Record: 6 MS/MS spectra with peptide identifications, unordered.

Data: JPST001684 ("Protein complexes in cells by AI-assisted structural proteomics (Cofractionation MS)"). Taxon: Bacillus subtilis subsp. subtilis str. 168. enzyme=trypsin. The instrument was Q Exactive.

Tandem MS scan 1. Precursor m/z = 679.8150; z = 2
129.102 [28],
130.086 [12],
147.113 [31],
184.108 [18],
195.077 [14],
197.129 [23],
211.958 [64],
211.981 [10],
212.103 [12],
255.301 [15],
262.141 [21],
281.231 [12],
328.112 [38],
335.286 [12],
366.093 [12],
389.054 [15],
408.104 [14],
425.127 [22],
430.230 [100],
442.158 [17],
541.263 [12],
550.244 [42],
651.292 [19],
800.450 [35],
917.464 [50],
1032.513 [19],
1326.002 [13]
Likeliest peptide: NPDDPVYQPADK
Match probability: 99%
Other possibilities: none
Chemical formula: C59H87N15O22
Precursor error: +0.3 ppm
Share of listed intensity explained: 61%
Backbone bonds with an ion: 6 of 11
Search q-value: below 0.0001
Species: Bacillus subtilis
Interpreted peaks: y1 = 147.113; y2 = 262.141; y4 = 430.230; y8 = 917.464; y9 = 1032.513; b2 = 212.103; b4 = 442.158; y1-H2O = 129.102; y1-NH3 = 130.086; y5-NH3 = 541.263; b2-NH3 = 195.077; b4-NH3 = 425.127; a2 = 184.108; internal PV = 197.129; internal PDD = 328.112

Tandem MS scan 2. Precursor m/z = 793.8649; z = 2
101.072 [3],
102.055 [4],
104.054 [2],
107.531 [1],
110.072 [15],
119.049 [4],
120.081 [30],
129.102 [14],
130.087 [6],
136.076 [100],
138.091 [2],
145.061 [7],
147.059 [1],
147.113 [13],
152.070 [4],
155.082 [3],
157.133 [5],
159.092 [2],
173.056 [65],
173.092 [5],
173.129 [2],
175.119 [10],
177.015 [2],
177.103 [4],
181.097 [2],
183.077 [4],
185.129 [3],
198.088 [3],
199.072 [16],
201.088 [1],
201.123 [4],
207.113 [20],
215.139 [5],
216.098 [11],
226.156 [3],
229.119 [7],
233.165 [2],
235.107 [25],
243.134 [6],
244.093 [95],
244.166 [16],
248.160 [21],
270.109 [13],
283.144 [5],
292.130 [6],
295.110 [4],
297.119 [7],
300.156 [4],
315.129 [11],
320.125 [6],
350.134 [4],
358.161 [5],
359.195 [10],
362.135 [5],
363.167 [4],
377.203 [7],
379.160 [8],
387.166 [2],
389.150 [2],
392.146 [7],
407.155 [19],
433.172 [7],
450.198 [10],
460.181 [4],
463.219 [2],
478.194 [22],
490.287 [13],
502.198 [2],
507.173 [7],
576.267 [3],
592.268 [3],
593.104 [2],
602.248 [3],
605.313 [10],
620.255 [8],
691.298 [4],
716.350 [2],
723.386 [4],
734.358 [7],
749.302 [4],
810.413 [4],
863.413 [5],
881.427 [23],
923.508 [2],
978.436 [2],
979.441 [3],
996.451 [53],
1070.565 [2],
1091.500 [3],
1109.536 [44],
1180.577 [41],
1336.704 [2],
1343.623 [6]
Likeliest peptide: DGAYAIDFEDLETK
Match probability: 99%
Other possibilities: none
Chemical formula: C70H103N15O27
Precursor error: +0.3 ppm
Share of listed intensity explained: 77%
Backbone bonds with an ion: 12 of 13
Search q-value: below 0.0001
Species: Bacillus subtilis
Interpreted peaks: y1 = 147.113; y2 = 248.160; y3 = 377.203; y4 = 490.287; y5 = 605.313; y6 = 734.358; y7 = 881.427; y8 = 996.451; y9 = 1109.536; y10 = 1180.577; b2 = 173.056; b3 = 244.093; b4 = 407.155; b5 = 478.194; y1-H2O = 129.102; y1-NH3 = 130.087; y3-H2O = 359.195; y6-H2O = 716.350; y7-H2O = 863.413; y8-H2O = 978.436; b4-H2O = 389.150; b5-H2O = 460.181; a2 = 145.061; a3 = 216.098; a4 = 379.160; a5 = 450.198; internal AI-CO = 157.133; internal AI = 185.129; internal ID-CO = 201.123; internal AY-CO = 207.113; internal LE-CO = 215.139; internal ID = 229.119; internal AY = 235.107; internal LE = 243.134; internal GAY = 292.130; internal AID = 300.156; internal EDL = 358.161; internal GAYA = 363.167; internal DFE = 392.146; internal YAID = 463.219; internal DFED = 507.173; imm E = 102.055; imm F = 120.081; imm Y = 136.076

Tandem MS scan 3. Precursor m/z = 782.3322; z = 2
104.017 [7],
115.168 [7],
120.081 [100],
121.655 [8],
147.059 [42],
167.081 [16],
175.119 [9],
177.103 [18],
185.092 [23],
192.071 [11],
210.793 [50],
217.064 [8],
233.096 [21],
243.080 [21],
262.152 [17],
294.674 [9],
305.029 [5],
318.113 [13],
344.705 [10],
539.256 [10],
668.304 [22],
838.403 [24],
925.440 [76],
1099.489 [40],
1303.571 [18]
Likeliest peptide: EMGFC[+71.0371]SGIENYSR
Match probability: 90%
Other possibilities: none
Species: Bacillus subtilis
Interpreted peaks: y1 = 175.119; y2 = 262.152; y4 = 539.256; y5 = 668.304; y7 = 838.403; y8 = 925.440; y9 = 1099.489; y11 = 1303.571; b3 = 318.113; b2-H2O = 243.080; a2 = 233.096; imm F = 120.081

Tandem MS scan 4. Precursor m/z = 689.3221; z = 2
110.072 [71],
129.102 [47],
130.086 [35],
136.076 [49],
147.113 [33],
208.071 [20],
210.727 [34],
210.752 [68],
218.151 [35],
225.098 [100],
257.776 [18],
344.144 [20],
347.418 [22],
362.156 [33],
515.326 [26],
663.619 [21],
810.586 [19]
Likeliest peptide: SHHYLNNMYAK
Match probability: 90%
Other possibilities: none
Chemical formula: C61H88N18O17S
Precursor error: +0.1 ppm
Share of listed intensity explained: 65%
Backbone bonds with an ion: 4 of 10
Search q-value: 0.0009
Species: Bacillus subtilis
Interpreted peaks: y1 = 147.113; y2 = 218.151; b2 = 225.098; b3 = 362.156; y1-H2O = 129.102; y1-NH3 = 130.086; b3-H2O = 344.144; imm H = 110.072; imm Y = 136.076

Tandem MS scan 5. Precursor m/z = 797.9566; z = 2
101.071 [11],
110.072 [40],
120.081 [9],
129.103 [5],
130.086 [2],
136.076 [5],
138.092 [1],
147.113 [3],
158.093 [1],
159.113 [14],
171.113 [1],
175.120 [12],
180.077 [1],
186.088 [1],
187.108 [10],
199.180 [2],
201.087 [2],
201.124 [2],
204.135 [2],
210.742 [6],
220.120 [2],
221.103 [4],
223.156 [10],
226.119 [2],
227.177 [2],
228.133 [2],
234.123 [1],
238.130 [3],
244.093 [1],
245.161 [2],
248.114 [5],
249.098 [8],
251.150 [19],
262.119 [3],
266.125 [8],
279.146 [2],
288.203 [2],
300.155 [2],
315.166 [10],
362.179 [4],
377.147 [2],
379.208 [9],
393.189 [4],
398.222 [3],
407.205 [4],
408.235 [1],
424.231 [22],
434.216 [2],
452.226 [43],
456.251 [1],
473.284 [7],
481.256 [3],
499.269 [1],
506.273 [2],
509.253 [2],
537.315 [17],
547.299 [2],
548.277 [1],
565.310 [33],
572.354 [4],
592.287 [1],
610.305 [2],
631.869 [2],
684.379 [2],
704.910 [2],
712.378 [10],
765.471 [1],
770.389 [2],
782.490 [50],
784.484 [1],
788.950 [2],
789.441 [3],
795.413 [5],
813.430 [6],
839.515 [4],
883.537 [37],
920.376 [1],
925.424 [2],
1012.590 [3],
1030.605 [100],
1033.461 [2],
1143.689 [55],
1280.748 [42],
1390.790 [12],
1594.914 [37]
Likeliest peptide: SVQHLFTPIVGQLR
Match probability: 99%
Other possibilities: none
Chemical formula: C73H119N21O19
Precursor error: -0.3 ppm
Share of listed intensity explained: 86%
Backbone bonds with an ion: 10 of 13
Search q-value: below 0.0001
Species: Bacillus subtilis
Interpreted peaks: y1 = 175.120; y2 = 288.203; y4 = 473.284; y5 = 572.354; y7 = 782.490; y8 = 883.537; y9 = 1030.605; y10 = 1143.689; y11 = 1280.748; y12²⁺ = 704.910; b2 = 187.108; b3 = 315.166; b4 = 452.226; b5 = 565.310; b6 = 712.378; b7 = 813.430; y1-NH3 = 158.093; y9-H2O = 1012.590; y11-H2O²⁺ = 631.869; y12-H2O = 1390.790; b4-H2O = 434.216; b5-H2O = 547.299; b7-H2O = 795.413; a2 = 159.113; a4 = 424.231; a5 = 537.315; a6 = 684.379; prec-H2O²⁺ = 788.950; prec-NH3²⁺ = 789.441; prec = 1594.914; internal GQ = 186.088; internal HL-CO = 223.156; internal VQ = 228.133; internal QH-CO = 238.130; internal HL = 251.150; internal QH = 266.125; internal QHL = 379.208; internal HLF = 398.222; internal HLFT = 499.269; imm Q = 101.071; imm H = 110.072; imm F = 120.081

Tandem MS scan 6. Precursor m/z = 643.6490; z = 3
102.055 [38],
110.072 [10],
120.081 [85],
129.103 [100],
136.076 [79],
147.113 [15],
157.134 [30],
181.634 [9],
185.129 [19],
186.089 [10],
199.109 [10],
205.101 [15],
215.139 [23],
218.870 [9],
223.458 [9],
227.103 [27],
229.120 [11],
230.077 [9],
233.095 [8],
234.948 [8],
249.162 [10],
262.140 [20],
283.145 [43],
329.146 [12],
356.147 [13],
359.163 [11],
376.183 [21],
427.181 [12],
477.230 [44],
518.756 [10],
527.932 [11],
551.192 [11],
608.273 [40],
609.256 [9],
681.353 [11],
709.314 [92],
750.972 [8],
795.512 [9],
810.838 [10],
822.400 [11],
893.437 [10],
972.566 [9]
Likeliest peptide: FYKIEPEEALTMTNDK
Match probability: 99%
Other possibilities: none
Chemical formula: C86H133N19O29S
Precursor error: +0.7 ppm
Share of listed intensity explained: 84%
Backbone bonds with an ion: 9 of 15
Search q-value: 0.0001
Species: Bacillus subtilis
Interpreted peaks: y1 = 147.113; y2 = 262.140; y3 = 376.183; y4 = 477.230; y5 = 608.273; y6 = 709.314; y7 = 822.400; y8 = 893.437; b5 = 681.353; b8²⁺ = 518.756; y1-H2O = 129.103; y3-NH3 = 359.163; a2 = 283.145; internal AL-CO = 157.134; internal AL = 185.129; internal EP-CO = 199.109; internal TM-CO = 205.101; internal LT = 215.139; internal EP = 227.103; internal ND = 230.077; internal TM = 233.095; internal EPE = 356.147; internal PEEA = 427.181; imm E = 102.055; imm F = 120.081; imm Y = 136.076